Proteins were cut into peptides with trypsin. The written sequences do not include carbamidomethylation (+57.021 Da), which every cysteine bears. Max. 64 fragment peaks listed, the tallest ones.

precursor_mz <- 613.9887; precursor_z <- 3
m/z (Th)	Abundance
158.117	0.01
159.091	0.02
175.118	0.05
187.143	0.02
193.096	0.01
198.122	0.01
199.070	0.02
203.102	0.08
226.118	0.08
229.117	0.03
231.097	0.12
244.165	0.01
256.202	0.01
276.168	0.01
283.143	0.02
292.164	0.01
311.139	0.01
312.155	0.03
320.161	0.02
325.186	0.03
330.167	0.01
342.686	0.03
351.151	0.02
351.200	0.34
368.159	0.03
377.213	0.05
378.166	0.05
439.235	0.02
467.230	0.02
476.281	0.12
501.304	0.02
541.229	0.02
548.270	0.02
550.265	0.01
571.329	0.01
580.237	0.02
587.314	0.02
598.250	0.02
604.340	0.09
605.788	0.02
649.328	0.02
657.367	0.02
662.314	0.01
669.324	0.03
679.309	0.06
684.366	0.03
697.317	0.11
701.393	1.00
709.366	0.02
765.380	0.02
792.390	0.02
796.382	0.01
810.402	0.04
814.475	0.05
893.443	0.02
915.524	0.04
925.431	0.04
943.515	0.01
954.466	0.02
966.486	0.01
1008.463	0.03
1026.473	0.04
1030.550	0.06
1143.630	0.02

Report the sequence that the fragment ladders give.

Neutral precursor mass: 1838.944 Da, from m/z 613.9887 at charge 3+.

Beginning at water plus a proton (19.018), read the y ions from the C-terminus:
y1 175.118: +156.100 = R
y2 276.168: +101.050 = T
y3 377.213: +101.045 = T
y4 476.281: +99.068 = V
y5 604.340: +128.059 = Q
y6 701.393: +97.053 = P
y7 814.475: +113.082 = L/I
y8 915.524: +101.049 = T
y9 1030.550: +115.026 = D
y10 1143.630: +113.080 = L/I
From the final y ion to the full peptide (MH+): 696.32 = an unresolved gap

b series read N-terminus first; origin at a proton (1.007):
b2 231.097: +230.090 = tentatively E + T, or M + V, order unknown
b3 378.166: +147.069 = F
b4 541.229: +163.063 = Y
b5 598.250: +57.021 = G
b6 697.317: +99.067 = V
b7 810.402: +113.085 = L/I
b8 925.431: +115.029 = D
b9 1026.473: +101.042 = T

Reading, N- to C-terminus: {230.090}FYGVLDTLPQVTTR (unresolved stretches are given as masses). Leu and Ile weigh the same, so both are written L.

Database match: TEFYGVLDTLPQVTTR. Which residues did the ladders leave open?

- TE: calculated 230.090, observed 230.090
Calculated mass 1838.941 Da; observed 1838.944 Da.

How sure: 99%
Peak identities: y1 (175.118), y2 (276.168), y3 (377.213), y4 (476.281), y5 (604.340), y6 (701.393), y6 2+ (351.200), y7 (814.475), y8 (915.524), y9 (1030.550), y10 (1143.630), b2 (231.097), b3 (378.166), b4 (541.229), b5 (598.250), b6 (697.317), b7 (810.402), b8 (925.431), b9 (1026.473), y5-NH3 (587.314), y6-NH3 (684.366), y6-NH3 2+ (342.686), b5-H2O (580.237), b6-H2O (679.309), b7-H2O (792.390), b9-H2O (1008.463), a2 (203.102), a6 (669.324), int. PQ-CO (198.122), int. PQ (226.118), int. LD (229.117), int. FY-CO (283.143), int. FY (311.139), int. LDT-H2O (312.155), int. YGV (320.161), int. PQV (325.186), int. LDT (330.167), int. FYG (368.159), int. FYGV (467.230)